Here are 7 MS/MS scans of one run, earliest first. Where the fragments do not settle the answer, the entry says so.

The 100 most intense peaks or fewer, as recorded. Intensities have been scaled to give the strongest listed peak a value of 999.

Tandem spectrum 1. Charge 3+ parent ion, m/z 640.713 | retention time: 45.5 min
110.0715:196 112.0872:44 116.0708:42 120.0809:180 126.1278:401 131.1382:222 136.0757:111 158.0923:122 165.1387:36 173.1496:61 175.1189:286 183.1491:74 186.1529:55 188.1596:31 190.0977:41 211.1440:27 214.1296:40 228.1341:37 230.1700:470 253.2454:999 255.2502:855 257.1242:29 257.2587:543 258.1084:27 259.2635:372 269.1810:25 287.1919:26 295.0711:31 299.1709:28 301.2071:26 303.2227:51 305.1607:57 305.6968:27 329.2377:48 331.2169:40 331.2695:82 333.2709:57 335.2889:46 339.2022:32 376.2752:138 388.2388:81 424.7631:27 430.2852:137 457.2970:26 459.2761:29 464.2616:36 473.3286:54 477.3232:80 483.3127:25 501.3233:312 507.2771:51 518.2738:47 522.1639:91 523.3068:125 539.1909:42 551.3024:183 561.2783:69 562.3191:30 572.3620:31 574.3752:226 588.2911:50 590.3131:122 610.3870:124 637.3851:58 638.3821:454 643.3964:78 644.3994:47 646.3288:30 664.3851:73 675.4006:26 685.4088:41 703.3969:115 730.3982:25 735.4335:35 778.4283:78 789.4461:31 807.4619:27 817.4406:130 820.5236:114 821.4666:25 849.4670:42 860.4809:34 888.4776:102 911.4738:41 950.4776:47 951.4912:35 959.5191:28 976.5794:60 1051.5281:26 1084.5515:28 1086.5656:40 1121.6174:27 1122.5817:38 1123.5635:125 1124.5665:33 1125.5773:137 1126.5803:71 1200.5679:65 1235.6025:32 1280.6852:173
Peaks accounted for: 376.28 y_1 | 477.32 y_2 | 574.38 y_3 | 329.24 b_1 | 430.29 b_2 | 501.32 b_3 | 638.38 b_4 | 735.43 b_5 | 424.76 b_6^2+ | 976.58 b_7 | 685.41 y_4-NH3 | 483.31 b_3-H2O | 473.33 a_3 | 610.39 a_4 | 110.07 immonium H | 230.17 whole tag | 126.13 reporter | 131.14 reporter
Best candidate: [+229.1629]-VTAHPLQELQPTK[+229.1629]
Confidence: fairly high, 95%
Modifications: a TMT 6/10/11-plex tag on the N-terminus and a TMT 6/10/11-plex tag on K13; Intensity explained: 29%; Bonds covered: 10 of 12; Taxon: Pisum sativum; Measured neutral mass: 1919.117 Da; Order not shown by the fragments: E8-Q10

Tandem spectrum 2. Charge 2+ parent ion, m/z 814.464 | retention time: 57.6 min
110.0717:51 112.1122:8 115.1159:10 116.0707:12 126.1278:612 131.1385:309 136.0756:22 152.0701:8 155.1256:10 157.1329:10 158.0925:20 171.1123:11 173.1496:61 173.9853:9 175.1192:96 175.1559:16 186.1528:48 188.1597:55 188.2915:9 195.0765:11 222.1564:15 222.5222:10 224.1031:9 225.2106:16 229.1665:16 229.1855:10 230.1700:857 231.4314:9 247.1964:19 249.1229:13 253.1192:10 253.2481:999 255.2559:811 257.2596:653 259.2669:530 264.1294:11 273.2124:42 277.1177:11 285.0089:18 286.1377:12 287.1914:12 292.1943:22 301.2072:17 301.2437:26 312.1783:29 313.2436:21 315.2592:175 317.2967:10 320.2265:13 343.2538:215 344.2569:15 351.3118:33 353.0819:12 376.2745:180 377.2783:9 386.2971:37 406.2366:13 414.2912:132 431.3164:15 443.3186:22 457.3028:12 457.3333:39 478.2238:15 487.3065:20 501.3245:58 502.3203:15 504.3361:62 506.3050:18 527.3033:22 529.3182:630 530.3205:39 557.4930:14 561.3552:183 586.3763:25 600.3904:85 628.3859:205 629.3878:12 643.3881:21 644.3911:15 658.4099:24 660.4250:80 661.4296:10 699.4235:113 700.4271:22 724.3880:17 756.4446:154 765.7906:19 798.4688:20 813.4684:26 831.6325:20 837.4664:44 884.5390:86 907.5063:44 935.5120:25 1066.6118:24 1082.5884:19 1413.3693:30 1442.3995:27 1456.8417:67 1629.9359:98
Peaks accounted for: no ion series assigned
Best candidate: no reliable match
Measured neutral mass: 1626.913 Da

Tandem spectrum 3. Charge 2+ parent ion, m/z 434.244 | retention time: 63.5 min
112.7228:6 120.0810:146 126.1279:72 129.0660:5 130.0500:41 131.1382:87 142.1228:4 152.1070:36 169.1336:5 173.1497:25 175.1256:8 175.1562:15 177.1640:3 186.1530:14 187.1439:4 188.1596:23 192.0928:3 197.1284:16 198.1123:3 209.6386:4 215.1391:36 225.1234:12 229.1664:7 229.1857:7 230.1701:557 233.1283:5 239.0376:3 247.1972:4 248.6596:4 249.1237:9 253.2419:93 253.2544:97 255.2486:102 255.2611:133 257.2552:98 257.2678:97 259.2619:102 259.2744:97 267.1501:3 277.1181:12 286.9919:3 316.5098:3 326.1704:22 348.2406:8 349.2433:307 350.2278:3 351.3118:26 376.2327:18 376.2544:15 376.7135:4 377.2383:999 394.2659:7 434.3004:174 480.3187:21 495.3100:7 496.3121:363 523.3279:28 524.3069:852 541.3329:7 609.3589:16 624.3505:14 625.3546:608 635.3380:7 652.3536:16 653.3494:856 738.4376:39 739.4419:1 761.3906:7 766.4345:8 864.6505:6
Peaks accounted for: no ion series assigned
Best candidate: unassigned
Measured neutral mass: 866.473 Da

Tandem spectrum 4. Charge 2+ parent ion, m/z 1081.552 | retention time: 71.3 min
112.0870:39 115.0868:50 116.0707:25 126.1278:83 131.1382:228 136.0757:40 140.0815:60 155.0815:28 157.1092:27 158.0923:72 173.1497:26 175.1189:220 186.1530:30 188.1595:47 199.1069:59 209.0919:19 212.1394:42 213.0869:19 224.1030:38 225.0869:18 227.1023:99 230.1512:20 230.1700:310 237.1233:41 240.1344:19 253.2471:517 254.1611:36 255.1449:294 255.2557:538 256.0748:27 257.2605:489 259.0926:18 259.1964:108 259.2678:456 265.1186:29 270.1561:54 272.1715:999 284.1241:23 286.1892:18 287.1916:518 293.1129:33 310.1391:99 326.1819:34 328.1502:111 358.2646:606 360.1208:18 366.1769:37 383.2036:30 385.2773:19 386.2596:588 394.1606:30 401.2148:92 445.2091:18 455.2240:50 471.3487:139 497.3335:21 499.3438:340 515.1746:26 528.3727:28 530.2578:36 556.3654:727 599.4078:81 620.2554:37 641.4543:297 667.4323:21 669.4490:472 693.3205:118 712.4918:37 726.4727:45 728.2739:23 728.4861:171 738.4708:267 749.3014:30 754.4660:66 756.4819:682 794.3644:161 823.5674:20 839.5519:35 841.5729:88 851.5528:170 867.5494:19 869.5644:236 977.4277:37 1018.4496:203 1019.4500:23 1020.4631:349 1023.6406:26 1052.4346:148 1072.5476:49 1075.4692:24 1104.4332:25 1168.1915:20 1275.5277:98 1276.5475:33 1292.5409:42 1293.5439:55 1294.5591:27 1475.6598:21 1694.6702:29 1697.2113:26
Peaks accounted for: 175.12 y_1 | 272.17 y_2 | 401.21 y_3 | 530.26 y_4 | 693.32 y_5 | 794.36 y_6 | 1020.46 y_8 | 287.19 b_1 | 386.26 b_2 | 499.34 b_3 | 556.37 b_4 | 669.45 b_5 | 839.55 b_7 | 157.11 y_1-H2O | 158.09 y_1-NH3 | 254.16 y_2-H2O | 255.14 y_2-NH3 | 383.20 y_3-H2O | 259.20 a_1 | 358.26 a_2 | 471.35 a_3 | 528.37 a_4 | 641.45 a_5 | 1072.55 prec-H2O^2+ | 155.08 PG internal | 199.11 PE-CO internal | 209.09 PE-H2O internal | 227.10 PE internal | 237.12 TY-CO internal | 259.09 EE internal | 265.12 TY internal | 293.11 YE internal | 310.14 PET-H2O internal | 328.15 PET internal | 394.16 ETY internal | 620.26 PETYE internal | 749.30 PETYEE internal | 112.09 immonium R-NH3 | 136.08 immonium Y | 230.17 whole tag | 126.13 reporter | 131.14 reporter
Best candidate: [+229.1629]-GVLGLAVPGC[+45.9877]PETYEEPR
Confidence: fairly high, 90%
Measured neutral mass: 2161.089 Da

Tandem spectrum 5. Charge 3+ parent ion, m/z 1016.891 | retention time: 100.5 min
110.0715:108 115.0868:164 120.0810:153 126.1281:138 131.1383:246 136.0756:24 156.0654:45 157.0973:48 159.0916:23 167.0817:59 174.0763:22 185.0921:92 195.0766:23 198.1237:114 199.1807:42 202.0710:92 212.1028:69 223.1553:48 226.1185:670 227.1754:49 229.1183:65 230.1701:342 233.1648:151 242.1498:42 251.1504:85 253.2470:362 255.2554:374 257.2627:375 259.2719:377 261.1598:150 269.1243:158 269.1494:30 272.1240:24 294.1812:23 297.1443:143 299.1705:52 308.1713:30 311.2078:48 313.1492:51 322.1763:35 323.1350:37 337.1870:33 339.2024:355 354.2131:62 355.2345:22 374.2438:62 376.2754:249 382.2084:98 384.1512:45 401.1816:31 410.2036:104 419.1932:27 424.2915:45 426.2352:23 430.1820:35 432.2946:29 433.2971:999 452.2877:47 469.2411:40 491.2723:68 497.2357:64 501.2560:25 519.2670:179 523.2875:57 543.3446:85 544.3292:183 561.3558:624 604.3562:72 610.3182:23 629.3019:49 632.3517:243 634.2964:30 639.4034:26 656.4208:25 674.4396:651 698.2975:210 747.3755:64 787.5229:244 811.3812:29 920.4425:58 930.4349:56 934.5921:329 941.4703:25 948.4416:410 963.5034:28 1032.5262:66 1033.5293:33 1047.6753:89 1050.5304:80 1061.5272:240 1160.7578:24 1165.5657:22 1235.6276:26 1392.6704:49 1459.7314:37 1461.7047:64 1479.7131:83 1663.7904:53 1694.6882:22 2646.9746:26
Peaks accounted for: no ion series assigned
Best candidate: not identified
Measured neutral mass: 3047.651 Da

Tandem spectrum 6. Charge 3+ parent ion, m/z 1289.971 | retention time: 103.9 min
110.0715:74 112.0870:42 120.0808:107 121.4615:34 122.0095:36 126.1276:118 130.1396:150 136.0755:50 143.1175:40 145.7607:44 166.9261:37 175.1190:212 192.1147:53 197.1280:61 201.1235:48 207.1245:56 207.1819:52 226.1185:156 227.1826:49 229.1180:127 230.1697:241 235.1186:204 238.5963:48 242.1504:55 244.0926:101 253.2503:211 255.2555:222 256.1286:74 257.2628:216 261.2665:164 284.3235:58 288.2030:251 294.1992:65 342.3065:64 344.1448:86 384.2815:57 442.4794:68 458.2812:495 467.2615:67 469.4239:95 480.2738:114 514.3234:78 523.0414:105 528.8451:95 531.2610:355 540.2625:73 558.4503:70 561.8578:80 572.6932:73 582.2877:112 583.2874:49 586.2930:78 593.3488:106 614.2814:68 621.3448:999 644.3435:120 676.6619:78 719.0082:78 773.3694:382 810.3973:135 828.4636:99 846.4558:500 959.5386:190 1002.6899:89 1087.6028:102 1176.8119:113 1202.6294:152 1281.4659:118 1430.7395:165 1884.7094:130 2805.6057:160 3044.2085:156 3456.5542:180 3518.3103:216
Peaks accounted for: no ion series assigned
Best candidate: unidentified
Measured neutral mass: 3866.891 Da

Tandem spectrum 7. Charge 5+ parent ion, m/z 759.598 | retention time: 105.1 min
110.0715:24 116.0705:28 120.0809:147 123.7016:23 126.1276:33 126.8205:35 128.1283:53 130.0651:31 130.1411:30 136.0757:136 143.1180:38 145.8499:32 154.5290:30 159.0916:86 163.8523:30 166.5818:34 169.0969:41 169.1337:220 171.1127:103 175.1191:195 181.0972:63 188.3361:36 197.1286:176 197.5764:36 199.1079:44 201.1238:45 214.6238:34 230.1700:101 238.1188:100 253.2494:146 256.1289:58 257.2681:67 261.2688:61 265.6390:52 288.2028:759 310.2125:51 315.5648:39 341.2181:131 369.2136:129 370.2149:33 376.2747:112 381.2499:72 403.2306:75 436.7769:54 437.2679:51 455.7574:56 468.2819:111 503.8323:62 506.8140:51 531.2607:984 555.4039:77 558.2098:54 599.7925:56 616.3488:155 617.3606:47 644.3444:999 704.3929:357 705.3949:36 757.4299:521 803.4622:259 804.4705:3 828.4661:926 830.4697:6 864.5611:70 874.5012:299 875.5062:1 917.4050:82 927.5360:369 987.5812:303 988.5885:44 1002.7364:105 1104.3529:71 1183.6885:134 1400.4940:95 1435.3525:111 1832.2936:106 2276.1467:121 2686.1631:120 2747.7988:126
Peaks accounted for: 175.12 y_1 | 288.20 y_2 | 403.23 y_3 | 617.36 y_5 | 704.39 y_6 | 803.46 y_7 | 874.50 y_8 | 987.58 y_9 | 531.26 b_3 | 644.34 b_4 | 757.43 b_5 | 828.47 b_6 | 927.54 b_7 | 616.35 a_4 | 143.12 AV-CO internal | 169.13 VP-CO internal | 171.11 AV internal | 181.10 PT-H2O internal | 197.13 VP internal | 199.11 PT internal | 201.12 SL internal | 238.12 PTG-H2O internal | 256.13 PTG internal | 310.21 PVI internal | 369.21 AVPT internal | 381.25 IAVP internal | 468.28 PTGIV internal | 120.08 immonium F | 136.08 immonium Y | 159.09 immonium W | 230.17 whole tag | 126.13 reporter | 128.13 reporter | 130.14 reporter | 370.21 AVPT internal isotope | 705.39 y_6 isotope | 804.47 y_7 isotope | 875.51 y_8 isotope | 988.59 y_9 isotope
Best candidate: [+229.1629]-EGDIIAVPTGIVFWM[+15.9949]YNDQDTPVIAVSLTDIR
Confidence: fairly high, 90%
Modifications: a TMT 6/10/11-plex tag on the N-terminus and oxidation on M15; Intensity explained: 76%; Bonds covered: 13 of 31; Measured neutral mass: 3792.954 Da; Order not shown by the fragments: E1-D3, P8-V23, L28-T29

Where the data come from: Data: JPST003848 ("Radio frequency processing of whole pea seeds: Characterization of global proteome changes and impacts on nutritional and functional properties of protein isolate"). Taxon: Lathyrus oleraceus subsp. oleraceus. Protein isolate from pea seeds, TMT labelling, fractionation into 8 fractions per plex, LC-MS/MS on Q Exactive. The protease used was trypsin. Mass spectrometer used: Q Exactive.